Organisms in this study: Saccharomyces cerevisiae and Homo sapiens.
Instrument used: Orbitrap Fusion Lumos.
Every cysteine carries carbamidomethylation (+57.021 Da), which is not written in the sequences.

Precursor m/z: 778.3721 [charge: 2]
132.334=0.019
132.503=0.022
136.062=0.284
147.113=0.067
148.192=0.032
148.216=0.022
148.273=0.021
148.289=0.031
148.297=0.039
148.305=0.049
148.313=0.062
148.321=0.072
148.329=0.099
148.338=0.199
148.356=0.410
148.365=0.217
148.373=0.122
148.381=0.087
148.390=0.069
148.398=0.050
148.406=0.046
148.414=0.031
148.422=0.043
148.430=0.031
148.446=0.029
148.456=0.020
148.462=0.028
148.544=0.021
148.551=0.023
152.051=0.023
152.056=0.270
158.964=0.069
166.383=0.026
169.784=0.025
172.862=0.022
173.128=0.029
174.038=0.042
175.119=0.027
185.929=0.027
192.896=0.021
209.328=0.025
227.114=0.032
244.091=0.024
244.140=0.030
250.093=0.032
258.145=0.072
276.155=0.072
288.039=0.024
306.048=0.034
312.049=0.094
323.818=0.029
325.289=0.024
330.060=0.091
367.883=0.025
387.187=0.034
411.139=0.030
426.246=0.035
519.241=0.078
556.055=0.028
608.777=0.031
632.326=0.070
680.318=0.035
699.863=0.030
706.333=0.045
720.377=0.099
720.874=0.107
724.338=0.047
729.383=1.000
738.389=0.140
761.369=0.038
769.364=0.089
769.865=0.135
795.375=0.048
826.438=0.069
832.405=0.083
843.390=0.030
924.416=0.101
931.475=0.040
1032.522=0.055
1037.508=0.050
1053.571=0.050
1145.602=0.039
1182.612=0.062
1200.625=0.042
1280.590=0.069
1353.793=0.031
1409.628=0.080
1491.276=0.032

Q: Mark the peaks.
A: 729.38 is prec-H3PO4++; 769.87 is prec-NH3++; 924.42 is b8; 769.36 is prec-H2O++; 832.41 is y7; 1409.63 is b12; 519.24 is y4; 276.16 is y2; 258.15 is y2-H2O; 632.33 is y5; 826.44 is b8-H3PO4; 1280.59 is b11; 147.11 is y1; 1182.61 is b11-H3PO4; 1032.52 is y9; 1053.57 is b10-H3PO4; 1037.51 is b9; 795.38 is b7; 724.34 is b6; 706.33 is b6-H2O; 931.48 is y8; 1145.60 is y10; 761.37 is y6; 426.25 is b4-H3PO4; 387.19 is y3-H2O; 227.11 is b2-NH3; 411.14 is b3; 244.14 is b2; 244.09 is int NE

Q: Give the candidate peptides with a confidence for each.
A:
  SRS(ph)LTVAELNEEK	good, 95%
  S(ph)RSLTVAELNEEK	speculative, 5%

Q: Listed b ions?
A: b2, b3, b6, b7, b8, b9, b11 and b12.

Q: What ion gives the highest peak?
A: The peak at m/z 729.383 belongs to prec-H3PO4++, i.e. the whole peptide after loss of phosphoric acid.

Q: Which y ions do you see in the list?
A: y1, y2, y4, y5, y6, y7, y8, y9 and y10.